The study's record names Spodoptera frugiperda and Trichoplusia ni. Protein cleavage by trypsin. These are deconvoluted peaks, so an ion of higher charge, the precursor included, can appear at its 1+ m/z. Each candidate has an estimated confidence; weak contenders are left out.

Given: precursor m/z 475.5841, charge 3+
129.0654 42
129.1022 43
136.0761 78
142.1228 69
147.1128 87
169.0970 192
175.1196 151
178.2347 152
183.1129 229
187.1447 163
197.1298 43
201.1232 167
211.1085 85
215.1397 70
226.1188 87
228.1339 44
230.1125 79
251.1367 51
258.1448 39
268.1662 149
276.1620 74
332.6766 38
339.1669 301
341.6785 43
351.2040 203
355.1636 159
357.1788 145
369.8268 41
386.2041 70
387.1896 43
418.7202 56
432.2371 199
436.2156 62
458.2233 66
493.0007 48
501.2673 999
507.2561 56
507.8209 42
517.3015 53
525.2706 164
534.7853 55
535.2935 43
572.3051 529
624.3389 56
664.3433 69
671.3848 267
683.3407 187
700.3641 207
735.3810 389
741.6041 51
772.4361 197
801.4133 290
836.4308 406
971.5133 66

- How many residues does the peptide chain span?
  Residues: 13.

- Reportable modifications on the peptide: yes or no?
  No, none to report.

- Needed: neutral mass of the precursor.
  Taking the proton mass 1.00728 off the m/z and then multiplying by 3 gives 1423.730 Da.

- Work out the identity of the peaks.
  y1 = 147.1128 | y4 = 501.2673 | y4^2 = 251.1367 | y5 = 572.3051 | y6 = 700.3641 | y7 = 801.4133 | y9 = 971.5133 | y10^2 = 534.7853 | b3 = 357.1788 | b5 = 525.2706 | b6 = 624.3389 | y1-18 = 129.1022 | y2-18 = 258.1448 | y3-18 = 386.2041 | y3-17 = 387.1896 | y6-17 = 683.3407 | y6-18^2 = 341.6785 | b2-18 = 211.1085 | b3-18 = 339.1669 | b4-18 = 436.2156 | b5-18 = 507.2561 | b8-17 = 836.4308 | a2 = 201.1232 | internal-PA = 169.0970 | internal-QP = 226.1188 | internal-VQ = 228.1339 | internal-TQ = 230.1125 | internal-PAV = 268.1662 | internal-PQE = 355.1636

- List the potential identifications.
  EVQPAVTQAPQEK
Match confidence: 99%

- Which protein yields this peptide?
  Cytoplasmic dynein 1 intermediate chain isoform X1 (LOC113501446, A0A7E5WDY2, Trichoplusia ni), residues 218 to 230.

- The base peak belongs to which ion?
  m/z 501.2673 corresponds to y4, i.e. the last 4 residues (PQEK), charge 1+.